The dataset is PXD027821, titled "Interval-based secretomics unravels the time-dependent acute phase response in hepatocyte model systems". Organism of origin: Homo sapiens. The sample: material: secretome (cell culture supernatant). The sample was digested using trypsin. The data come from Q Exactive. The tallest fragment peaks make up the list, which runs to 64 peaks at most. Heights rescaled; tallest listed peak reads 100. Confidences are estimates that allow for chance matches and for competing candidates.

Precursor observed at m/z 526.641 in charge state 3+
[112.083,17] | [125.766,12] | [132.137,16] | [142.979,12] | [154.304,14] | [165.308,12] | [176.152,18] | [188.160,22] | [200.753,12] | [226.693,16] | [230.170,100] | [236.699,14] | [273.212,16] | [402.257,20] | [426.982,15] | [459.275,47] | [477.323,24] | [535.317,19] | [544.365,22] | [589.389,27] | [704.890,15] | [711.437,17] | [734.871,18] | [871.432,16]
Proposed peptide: [TMT6plex]-TAGLRPM[Oxidation]ETK[TMT6plex] (90%)
Formula: C62[13C]8H122N16[15N]2O20S
Theoretical neutral mass: 1576.9013 Da
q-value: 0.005
From protein: Glycylpeptide N-tetradecanoyltransferase 1 (NMT1, P30419)
Protein's organism: Homo sapiens
Precursor neutral mass: 1576.901 Da
Fragment assignments: 230.170 = intact tag; 402.257 = b_2; 459.275 = b_3; 477.323 = y_2; 711.437 = b_5-NH3